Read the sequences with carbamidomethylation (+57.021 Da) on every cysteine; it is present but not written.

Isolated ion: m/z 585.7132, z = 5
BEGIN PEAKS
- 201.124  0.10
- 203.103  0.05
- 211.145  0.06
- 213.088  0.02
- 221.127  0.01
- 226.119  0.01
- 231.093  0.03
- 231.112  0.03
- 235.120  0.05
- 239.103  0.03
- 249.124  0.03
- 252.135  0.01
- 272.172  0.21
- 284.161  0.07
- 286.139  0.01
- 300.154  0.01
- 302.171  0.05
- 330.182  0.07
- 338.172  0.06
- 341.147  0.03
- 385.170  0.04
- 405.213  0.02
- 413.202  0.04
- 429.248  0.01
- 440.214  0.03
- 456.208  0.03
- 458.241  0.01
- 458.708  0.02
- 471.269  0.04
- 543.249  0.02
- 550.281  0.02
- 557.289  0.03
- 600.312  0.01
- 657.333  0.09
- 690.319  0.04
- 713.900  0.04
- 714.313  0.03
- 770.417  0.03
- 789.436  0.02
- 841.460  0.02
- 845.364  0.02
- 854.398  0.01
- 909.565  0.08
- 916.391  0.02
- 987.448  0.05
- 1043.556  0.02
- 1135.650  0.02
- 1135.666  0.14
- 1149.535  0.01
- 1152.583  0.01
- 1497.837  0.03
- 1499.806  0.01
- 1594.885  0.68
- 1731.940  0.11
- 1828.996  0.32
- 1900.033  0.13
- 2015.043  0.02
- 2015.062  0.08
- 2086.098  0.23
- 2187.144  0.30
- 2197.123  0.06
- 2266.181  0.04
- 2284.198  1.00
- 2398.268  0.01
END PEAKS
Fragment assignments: 909.565 y8; 1135.666 y10; 713.900 y13²⁺; 1497.837 y14; 1594.885 y15; 1731.940 y16; 1828.996 y17; 1900.033 y18; 2015.062 y19; 2086.098 y20; 1043.556 y20²⁺; 2187.144 y21; 2284.198 y22; 201.124 b2; 302.171 b3; 789.436 y15-NH3²⁺; 2266.181 y22-H2O; 284.161 b3-H2O; 413.202 b4-H2O; 211.145 int PL; 226.119 int PAG; 235.120 int PH; 385.170 int PTAD; 456.208 int PTADA
Best hit: SLTEPLPTADAPHPAGPHPESPALRPLR - near certain
Chemical formula: C130H206N38O39
Precursor error: -0.3 ppm
Matched intensity: 74%
Bonds covered: 14 of 27
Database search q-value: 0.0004
From protein: Metal-dependent hydrolase (SRIMR7_06975, A0ABY3YVN9)
Protein's organism: Streptomyces rimosus

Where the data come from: Species of origin: Streptomyces rimosus subsp. rimosus. Sample conditions: material: cells. Proteolysis was carried out with trypsin. Instrument: Q Exactive HF. Fragments with a clear isotope pattern were recalculated as singly charged ions.